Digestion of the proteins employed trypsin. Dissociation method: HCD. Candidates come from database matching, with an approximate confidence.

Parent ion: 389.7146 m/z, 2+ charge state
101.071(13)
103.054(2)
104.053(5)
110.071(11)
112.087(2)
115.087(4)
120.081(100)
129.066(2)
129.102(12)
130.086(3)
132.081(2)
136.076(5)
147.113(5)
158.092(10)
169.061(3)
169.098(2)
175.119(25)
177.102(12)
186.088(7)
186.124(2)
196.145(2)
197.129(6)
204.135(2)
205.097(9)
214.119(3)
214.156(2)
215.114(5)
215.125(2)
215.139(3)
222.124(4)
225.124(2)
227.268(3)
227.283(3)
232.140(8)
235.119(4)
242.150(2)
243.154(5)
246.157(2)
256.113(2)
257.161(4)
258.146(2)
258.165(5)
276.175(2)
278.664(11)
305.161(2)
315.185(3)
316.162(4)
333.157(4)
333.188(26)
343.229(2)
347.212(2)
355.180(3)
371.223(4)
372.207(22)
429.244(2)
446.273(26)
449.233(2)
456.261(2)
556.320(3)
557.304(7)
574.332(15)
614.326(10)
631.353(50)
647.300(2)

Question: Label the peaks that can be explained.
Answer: 120.081 [imm(F)], 631.353 [y6], 446.273 [y4], 333.188 [y3], 175.119 [y1], 574.332 [y5], 101.071 [imm(Q)], 177.102 [a2], 278.664 [y5-H2O^2+], 158.092 [y1-NH3], 614.326 [y6-NH3], 205.097 [b2], 232.140 [y2], 557.304 [y5-NH3], 186.088 [int(GQ)], 197.129 [int(IT-H2O)], 215.114 [y2-NH3], 333.157 [b3], 316.162 [y3-NH3], 215.139 [int(IT)], 556.320 [y5-H2O], 242.150 [int(QI)], 112.087 [imm(R-NH3)], 215.125 [y4-NH3^2+], 214.156 [int(QI-CO)], 429.244 [y4-NH3], 305.161 [a3]

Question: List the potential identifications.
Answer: FGQITGR [very strong, 99%]

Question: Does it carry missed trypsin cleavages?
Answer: None.

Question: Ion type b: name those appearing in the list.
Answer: b2 and b3.